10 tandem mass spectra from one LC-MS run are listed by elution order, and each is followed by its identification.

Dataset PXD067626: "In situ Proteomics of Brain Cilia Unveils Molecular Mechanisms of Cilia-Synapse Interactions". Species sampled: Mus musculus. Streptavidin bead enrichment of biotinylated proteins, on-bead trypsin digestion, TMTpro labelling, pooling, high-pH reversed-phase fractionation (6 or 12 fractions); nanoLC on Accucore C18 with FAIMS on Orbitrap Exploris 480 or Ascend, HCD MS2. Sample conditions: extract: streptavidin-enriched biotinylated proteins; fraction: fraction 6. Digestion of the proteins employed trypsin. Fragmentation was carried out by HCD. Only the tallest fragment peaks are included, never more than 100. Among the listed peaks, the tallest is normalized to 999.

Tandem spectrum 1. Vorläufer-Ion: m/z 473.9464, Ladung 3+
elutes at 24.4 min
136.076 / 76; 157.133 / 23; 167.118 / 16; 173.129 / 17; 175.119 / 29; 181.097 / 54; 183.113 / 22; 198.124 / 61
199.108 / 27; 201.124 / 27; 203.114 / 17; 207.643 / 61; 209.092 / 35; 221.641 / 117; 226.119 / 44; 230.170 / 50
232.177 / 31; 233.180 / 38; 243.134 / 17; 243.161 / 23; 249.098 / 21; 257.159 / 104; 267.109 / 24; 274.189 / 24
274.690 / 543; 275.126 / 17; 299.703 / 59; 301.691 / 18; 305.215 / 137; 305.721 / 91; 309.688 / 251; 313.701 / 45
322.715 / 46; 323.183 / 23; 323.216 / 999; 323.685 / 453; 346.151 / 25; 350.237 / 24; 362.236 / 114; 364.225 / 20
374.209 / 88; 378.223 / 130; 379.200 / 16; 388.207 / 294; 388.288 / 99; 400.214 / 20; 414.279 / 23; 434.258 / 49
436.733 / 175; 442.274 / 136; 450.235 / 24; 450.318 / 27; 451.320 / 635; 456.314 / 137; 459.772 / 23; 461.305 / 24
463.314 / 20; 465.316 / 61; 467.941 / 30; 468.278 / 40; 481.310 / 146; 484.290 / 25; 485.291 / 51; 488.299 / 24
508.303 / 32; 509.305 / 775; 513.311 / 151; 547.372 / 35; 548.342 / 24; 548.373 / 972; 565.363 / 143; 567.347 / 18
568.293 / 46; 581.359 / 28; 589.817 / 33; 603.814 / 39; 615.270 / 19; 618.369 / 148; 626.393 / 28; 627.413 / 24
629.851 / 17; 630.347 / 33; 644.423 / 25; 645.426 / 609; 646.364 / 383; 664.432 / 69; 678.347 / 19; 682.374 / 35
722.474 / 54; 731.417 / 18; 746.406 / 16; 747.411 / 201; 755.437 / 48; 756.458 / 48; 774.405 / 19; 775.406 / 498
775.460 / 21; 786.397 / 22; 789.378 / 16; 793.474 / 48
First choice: [TMTpro]-GFHEPPK[TMTpro] (almost certain, 98%)
Precursor mass error: +0.5 ppm | Explained intensity: 67% | Organism: Mus musculus
Peak annotations: 249.098: internal-HE-H2O, 267.109: internal-HE, 274.690: y2++, 305.215: tag ion, 323.216: y3++, 323.685: b3++, 362.236: b1, 379.200: b4-H2O++, 388.207: b4++, 436.733: b5++, 451.320: y1, 467.941: parent-H2O+++, 468.278: parent-H2O+++ 13C, 481.310: a2, 509.305: b2, 548.373: y2, 618.369: a3, 627.413: y3-H2O, 645.426: y3, 646.364: b3, 747.411: a4, 756.458: y4-H2O, 775.406: b4

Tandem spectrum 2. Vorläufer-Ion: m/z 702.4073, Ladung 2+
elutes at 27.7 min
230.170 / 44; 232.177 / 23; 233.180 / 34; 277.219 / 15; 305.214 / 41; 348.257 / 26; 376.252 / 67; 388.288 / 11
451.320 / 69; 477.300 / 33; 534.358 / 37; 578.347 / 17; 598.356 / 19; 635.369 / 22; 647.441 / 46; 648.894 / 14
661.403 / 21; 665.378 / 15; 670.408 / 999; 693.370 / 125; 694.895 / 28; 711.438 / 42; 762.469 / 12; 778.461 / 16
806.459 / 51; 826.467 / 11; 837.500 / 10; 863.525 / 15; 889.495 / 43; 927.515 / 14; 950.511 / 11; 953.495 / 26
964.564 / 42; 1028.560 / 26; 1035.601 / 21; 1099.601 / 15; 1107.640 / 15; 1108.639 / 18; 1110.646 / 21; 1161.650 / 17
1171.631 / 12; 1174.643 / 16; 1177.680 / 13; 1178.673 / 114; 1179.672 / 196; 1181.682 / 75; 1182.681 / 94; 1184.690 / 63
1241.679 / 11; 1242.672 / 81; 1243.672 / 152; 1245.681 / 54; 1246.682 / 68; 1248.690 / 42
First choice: [TMTpro]-ATM[Oxidation]LTDK[TMTpro] (highly likely, 90%)
Precursor mass error: +1.0 ppm | Explained intensity: 45% | Organism: Mus musculus
Peak annotations: 305.214: tag ion, 348.257: a1, 376.252: b1, 451.320: y1, 477.300: b2, 670.408: parent-CH4SO++, 762.469: y4-H2O, 889.495: b6-CH4SO, 927.515: y5, 953.495: b6, 964.564: y6-CH4SO, 1028.560: y6

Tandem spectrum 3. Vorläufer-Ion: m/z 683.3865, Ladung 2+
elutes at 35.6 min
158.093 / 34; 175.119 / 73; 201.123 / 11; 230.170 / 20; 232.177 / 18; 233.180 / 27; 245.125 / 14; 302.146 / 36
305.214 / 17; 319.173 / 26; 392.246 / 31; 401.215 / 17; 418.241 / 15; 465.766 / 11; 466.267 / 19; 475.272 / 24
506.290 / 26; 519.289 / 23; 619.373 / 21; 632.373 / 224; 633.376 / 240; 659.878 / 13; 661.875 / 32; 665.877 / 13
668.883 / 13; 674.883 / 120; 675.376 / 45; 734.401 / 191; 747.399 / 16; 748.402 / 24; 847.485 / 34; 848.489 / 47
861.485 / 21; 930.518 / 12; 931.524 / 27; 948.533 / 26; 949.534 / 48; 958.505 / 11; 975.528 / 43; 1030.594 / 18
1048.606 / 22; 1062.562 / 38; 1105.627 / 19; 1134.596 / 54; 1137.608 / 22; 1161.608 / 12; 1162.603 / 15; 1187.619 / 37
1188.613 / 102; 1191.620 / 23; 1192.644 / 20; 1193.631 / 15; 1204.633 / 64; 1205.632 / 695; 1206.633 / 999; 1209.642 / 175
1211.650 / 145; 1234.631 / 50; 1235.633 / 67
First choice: [TMTpro]-SNLDITVGSR (almost certain, 99%)
Precursor mass error: +0.0 ppm | Explained intensity: 20% | Organism: Mus musculus
Peak annotations: 158.093: y1-NH3, 175.119: y1, 245.125: y2-NH3, 302.146: y3-NH3, 305.214: tag ion, 319.173: y3, 392.246: b1, 401.215: y4-NH3, 418.241: y4, 506.290: b2, 519.289: y5, 619.373: b3, 632.373: y6, 734.401: b4, 747.399: y7, 847.485: b5, 930.518: b6-H2O, 948.533: b6

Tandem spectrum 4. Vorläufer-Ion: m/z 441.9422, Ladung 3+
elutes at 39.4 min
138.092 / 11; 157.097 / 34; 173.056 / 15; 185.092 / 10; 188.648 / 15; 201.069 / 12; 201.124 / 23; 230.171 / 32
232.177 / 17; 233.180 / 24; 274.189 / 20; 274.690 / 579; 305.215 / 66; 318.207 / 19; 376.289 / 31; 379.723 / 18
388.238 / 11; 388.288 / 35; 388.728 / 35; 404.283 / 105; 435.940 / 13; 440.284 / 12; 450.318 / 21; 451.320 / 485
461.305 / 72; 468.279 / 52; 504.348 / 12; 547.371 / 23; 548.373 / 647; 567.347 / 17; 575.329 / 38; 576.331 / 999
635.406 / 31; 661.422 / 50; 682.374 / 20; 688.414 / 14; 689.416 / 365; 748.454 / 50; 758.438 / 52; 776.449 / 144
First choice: [TMTpro]-VGDLSPK[TMTpro] (almost certain, 98%)
Precursor mass error: -0.5 ppm | Explained intensity: 90%
Peak annotations: 157.097: internal-SP-CO, 173.056: internal-GD, 185.092: internal-SP, 201.124: internal-LS, 274.690: y2++, 305.215: tag ion, 318.207: y3++, 376.289: a1, 404.283: b1, 435.940: parent-H2O+++, 451.320: y1, 461.305: b2, 548.373: y2, 576.331: b3, 635.406: y3, 661.422: a4, 689.416: b4, 748.454: a5, 758.438: b5-H2O, 776.449: b5

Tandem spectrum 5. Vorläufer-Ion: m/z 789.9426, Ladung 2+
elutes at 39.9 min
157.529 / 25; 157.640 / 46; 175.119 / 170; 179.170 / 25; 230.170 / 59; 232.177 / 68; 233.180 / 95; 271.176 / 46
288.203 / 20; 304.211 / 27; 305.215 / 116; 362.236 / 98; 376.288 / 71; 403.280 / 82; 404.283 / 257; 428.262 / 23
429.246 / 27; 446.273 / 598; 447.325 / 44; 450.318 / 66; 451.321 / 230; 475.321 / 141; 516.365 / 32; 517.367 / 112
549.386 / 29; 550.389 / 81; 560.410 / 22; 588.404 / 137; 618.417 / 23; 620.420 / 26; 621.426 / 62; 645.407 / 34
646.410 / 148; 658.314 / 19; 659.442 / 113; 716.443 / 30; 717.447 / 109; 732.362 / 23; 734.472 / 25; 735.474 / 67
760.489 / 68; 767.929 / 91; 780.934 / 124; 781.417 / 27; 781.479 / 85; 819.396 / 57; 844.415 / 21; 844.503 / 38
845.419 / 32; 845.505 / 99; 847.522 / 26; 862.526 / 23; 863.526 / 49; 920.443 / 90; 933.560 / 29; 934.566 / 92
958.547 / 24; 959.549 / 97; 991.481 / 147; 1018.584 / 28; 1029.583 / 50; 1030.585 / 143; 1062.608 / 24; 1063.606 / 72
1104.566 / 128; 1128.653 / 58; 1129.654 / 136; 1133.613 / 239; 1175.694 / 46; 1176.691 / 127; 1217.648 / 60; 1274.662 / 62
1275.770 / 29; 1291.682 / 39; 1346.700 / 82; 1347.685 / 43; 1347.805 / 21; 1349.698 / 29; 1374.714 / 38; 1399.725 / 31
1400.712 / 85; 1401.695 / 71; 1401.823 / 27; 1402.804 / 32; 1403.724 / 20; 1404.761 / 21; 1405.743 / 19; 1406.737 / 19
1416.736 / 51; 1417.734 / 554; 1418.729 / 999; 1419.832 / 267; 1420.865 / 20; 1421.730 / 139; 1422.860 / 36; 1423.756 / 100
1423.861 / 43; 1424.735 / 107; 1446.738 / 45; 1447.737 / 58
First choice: [TMTpro]-GLLATSGNDGTIR (almost certain, 99%)
Precursor mass error: +0.6 ppm | Explained intensity: 30% | Organism: Mus musculus
Peak annotations: 175.119: y1, 271.176: y2-NH3, 288.203: y2, 305.215: tag ion, 362.236: b1, 428.262: y4-H2O, 429.246: y4-NH3, 446.273: y4, 447.325: a2, 475.321: b2, 560.410: a3, 588.404: b3, 658.314: y6-NH3, 659.442: b4, 732.362: y7, 760.489: b5, 780.934: parent-H2O++, 819.396: y8, 847.522: b6, 920.443: y9, 991.481: y10, 1018.584: b8, 1104.566: y11, 1133.613: b9, 1217.648: y12, 1274.662: b11-NH3, 1291.682: b11, 1404.761: b12

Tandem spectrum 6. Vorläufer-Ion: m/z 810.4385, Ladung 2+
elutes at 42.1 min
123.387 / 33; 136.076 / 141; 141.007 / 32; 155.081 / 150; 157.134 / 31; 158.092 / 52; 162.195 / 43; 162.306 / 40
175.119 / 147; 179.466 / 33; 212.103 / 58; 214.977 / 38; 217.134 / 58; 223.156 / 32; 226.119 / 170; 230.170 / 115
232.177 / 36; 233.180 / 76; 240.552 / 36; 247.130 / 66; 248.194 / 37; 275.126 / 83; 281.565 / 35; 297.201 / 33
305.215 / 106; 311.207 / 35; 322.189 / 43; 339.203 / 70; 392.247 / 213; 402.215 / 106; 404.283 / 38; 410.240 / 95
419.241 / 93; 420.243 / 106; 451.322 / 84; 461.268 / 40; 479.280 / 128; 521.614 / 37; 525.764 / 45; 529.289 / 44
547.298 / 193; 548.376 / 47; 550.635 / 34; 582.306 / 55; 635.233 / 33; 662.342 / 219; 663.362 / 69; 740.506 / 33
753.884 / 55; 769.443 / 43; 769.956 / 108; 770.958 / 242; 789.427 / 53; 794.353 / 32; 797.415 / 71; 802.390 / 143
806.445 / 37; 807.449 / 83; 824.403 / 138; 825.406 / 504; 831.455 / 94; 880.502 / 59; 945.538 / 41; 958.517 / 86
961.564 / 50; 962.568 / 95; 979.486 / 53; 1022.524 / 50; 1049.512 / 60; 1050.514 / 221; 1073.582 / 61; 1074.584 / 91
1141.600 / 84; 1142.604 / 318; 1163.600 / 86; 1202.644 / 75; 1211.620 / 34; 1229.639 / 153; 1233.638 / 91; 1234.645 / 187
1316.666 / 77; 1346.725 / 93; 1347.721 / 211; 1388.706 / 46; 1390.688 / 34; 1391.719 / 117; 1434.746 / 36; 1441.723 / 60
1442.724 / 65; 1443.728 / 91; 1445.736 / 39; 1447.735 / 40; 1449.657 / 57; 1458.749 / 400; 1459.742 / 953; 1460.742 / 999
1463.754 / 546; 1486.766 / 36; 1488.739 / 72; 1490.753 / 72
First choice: [TMTpro]-SSPSPALEQPFR (highly likely, 90%)
Precursor mass error: -0.9 ppm | Explained intensity: 14% | Organism: Mus musculus
Peak annotations: 158.092: y1-NH3, 175.119: y1, 305.215: tag ion, 322.189: y2, 392.247: b1, 402.215: y3-NH3, 419.241: y3, 461.268: b2-H2O, 479.280: b2, 529.289: y4-H2O, 547.298: y4, 663.362: b4, 789.427: y6, 831.455: b6, 1073.582: b8, 1141.600: y10

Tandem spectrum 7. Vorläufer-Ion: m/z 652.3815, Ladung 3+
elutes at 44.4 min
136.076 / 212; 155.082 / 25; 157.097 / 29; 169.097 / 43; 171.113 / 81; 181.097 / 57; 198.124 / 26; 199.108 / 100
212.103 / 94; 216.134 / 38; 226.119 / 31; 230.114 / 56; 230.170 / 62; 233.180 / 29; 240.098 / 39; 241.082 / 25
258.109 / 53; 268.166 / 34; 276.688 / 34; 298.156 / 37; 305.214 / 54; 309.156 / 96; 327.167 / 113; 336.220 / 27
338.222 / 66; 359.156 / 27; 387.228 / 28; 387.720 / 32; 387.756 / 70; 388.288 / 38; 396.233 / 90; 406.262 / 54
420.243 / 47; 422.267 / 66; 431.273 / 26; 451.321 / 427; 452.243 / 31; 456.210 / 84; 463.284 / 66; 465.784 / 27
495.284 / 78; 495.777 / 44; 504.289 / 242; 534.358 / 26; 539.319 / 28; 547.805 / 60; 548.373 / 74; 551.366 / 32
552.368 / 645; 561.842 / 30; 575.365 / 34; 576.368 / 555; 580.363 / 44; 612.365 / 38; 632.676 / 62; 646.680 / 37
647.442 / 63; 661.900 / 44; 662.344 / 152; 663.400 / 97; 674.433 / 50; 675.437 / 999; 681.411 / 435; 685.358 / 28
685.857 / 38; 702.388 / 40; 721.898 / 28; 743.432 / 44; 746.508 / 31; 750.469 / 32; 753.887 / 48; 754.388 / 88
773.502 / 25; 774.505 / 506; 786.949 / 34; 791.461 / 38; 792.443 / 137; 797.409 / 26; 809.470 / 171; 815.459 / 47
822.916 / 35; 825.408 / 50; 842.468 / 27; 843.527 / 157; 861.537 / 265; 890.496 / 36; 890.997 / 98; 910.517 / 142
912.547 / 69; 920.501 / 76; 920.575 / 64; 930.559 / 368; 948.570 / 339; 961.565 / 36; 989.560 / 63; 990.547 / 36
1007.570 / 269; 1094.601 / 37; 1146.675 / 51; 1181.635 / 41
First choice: [TMTpro]-TGLVVSSPTQETK[TMTpro] (almost certain, 99%)
Precursor mass error: -0.3 ppm | Explained intensity: 75% | Organism: Mus musculus
Peak annotations: 171.113: internal-GL, 181.097: internal-PT-H2O, 199.108: internal-PT, 212.103: internal-TQ-H2O, 230.114: internal-TQ, 240.098: internal-QE-H2O, 258.109: internal-QE, 276.688: y2++, 305.214: tag ion, 309.156: internal-PTQ-H2O, 327.167: internal-PTQ, 359.156: internal-TQE, 396.233: y4-H2O++, 406.262: b1, 451.321: y1, 456.210: internal-PTQE, 463.284: b2, 495.284: y6-H2O++, 495.777: y6-NH3++, 504.289: y6++, 534.358: y2-H2O, 547.805: y7++, 548.373: a3, 552.368: y2, 576.368: b3, 647.442: a4, 663.400: y3-H2O, 675.437: b4, 681.411: y3, 746.508: a5, 774.505: b5, 791.461: y4-H2O, 792.443: y4-NH3, 809.470: y4, 843.527: b6-H2O, 861.537: b6, 910.517: y5, 920.575: a7, 930.559: b7-H2O, 948.570: b7, 989.560: y6-H2O, 990.547: y6-NH3, 1007.570: y6, 1094.601: y7, 1146.675: b9, 1181.635: y8

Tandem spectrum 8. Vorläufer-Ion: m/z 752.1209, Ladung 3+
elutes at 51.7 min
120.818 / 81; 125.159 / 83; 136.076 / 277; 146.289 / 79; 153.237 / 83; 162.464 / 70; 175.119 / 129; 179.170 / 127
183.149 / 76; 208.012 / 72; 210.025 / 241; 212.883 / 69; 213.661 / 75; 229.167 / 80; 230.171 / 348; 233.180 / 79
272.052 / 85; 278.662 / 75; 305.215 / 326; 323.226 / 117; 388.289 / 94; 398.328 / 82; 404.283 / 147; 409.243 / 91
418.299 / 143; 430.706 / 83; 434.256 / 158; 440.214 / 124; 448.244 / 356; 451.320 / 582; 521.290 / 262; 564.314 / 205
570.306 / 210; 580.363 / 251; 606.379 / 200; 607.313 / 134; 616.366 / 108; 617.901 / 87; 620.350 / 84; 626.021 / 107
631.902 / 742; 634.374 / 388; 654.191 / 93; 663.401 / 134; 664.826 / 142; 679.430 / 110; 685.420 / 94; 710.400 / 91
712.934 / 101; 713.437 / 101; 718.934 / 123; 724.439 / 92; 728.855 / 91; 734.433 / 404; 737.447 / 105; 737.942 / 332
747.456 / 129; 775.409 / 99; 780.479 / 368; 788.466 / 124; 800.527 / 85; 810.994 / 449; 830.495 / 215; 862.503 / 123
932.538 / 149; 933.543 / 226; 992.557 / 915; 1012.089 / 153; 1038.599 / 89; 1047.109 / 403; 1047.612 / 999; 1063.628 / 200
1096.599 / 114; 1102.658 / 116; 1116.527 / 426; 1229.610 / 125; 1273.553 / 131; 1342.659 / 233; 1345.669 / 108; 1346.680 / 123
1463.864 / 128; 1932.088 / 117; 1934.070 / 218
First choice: [TMTpro]-ESLPVK[TMTpro]PDTVEK[TMTpro] (almost certain, 99%)
Precursor mass error: +0.3 ppm | Explained intensity: 36% | Organism: Mus musculus
Peak annotations: 305.215: tag ion, 434.256: b1, 451.320: y1, 521.290: b2, 580.363: y2, 606.379: a3, 616.366: b3-H2O, 631.902: b6++, 634.374: b3, 679.430: y3, 712.934: y7++, 713.437: y7++ 13C, 737.942: b8++, 780.479: y4, 788.466: b9++, 810.994: y9++, 830.495: b5, 992.557: y6

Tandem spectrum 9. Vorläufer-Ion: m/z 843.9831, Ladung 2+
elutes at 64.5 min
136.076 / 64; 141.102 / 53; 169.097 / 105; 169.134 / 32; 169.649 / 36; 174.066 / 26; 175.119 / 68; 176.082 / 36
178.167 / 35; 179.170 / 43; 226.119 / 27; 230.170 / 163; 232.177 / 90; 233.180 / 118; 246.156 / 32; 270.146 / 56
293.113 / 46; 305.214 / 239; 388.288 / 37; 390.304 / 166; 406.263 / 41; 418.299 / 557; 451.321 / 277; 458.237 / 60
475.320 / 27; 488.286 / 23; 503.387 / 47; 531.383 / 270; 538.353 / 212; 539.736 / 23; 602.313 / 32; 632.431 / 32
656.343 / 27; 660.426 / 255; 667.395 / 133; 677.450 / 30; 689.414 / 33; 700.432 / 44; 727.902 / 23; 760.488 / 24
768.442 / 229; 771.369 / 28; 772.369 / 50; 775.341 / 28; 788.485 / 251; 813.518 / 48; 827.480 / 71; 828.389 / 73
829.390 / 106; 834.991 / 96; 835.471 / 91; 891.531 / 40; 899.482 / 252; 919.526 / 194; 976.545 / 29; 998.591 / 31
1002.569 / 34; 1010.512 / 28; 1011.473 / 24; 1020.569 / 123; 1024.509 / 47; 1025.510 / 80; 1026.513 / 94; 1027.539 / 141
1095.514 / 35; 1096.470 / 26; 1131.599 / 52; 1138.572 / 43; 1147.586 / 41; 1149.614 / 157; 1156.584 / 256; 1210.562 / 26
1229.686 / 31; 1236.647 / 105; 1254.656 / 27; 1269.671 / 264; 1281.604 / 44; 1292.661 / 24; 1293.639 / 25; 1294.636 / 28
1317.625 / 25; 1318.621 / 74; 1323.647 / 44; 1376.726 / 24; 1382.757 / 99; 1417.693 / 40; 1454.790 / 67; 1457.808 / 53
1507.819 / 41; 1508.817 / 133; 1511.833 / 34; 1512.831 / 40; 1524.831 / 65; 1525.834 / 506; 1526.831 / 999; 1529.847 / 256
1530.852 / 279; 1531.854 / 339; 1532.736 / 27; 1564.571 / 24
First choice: [TMTpro]-LIEQMTESK[TMTpro] (almost certain, 99%)
Precursor mass error: -0.2 ppm | Explained intensity: 44% | Organism: Mus musculus
Peak annotations: 305.214: tag ion, 390.304: a1, 418.299: b1, 451.321: y1, 503.387: a2, 531.383: b2, 538.353: y2, 632.431: a3, 660.426: b3, 667.395: y3, 760.488: a4, 768.442: y4, 788.485: b4, 835.471: parent-NH3++, 891.531: a5, 899.482: y5, 919.526: b5, 1002.569: b6-H2O, 1010.512: y6-NH3, 1020.569: b6, 1027.539: y6, 1131.599: b7-H2O, 1138.572: y7-H2O, 1149.614: b7, 1156.584: y7, 1236.647: b8, 1269.671: y8

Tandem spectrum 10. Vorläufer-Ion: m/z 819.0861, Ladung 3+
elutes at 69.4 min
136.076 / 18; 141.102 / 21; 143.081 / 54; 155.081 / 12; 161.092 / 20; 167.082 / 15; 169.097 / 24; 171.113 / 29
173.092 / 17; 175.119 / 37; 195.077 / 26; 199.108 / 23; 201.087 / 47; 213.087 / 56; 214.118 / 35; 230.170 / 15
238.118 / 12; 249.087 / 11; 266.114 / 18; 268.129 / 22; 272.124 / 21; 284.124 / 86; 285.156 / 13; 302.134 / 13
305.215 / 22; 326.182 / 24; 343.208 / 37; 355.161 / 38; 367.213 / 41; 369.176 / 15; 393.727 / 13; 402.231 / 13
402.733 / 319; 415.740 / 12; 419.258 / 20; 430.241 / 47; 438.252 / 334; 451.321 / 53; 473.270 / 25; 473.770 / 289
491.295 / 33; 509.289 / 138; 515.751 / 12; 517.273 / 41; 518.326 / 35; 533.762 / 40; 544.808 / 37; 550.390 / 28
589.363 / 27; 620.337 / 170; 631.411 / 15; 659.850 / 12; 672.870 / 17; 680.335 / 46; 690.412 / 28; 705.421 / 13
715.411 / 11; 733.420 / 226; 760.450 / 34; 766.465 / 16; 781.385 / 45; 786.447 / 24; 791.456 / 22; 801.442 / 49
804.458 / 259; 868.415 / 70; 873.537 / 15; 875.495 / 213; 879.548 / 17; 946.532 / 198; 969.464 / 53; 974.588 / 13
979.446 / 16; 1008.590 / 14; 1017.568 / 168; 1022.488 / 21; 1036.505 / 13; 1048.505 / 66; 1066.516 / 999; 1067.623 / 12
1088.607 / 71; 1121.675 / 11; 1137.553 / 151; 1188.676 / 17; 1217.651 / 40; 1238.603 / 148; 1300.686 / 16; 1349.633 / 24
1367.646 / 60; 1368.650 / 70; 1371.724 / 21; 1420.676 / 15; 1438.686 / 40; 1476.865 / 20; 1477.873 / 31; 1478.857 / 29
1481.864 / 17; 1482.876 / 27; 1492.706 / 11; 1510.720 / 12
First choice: [TMTpro]-WEIAAAAAETAPTSTYSSPAR (almost certain, 99%)
Precursor mass error: +0.5 ppm | Explained intensity: 65% | Organism: Mus musculus
Peak annotations: 136.076: imm Y, 141.102: internal-AP-CO, 143.081: internal-AA, 155.081: internal-TA-H2O, 169.097: internal-AP, 171.113: internal-PT-CO, 173.092: internal-TA, 175.119: y1, 199.108: internal-PT, 201.087: internal-AE, 214.118: internal-AAA, 272.124: internal-AAE, 284.124: internal-AET-H2O, 285.156: internal-AAAA, 302.134: internal-AET, 305.215: tag ion, 326.182: y3-NH3, 343.208: y3, 430.241: y4, 491.295: b1, 517.273: y5, 533.762: y10++, 620.337: b2, 680.335: y6, 705.421: a3, 715.411: b3-H2O, 733.420: b3, 781.385: y7, 786.447: b4-H2O, 804.458: b4, 868.415: y8, 875.495: b5, 946.532: b6, 969.464: y9, 1017.568: b7, 1048.505: y10-H2O, 1066.516: y10, 1088.607: b8, 1137.553: y11, 1217.651: b9, 1238.603: y12, 1300.686: b10-H2O, 1349.633: y13-H2O, 1367.646: y13, 1368.650: y13 13C, 1371.724: b11-H2O, 1420.676: y14-H2O, 1438.686: y14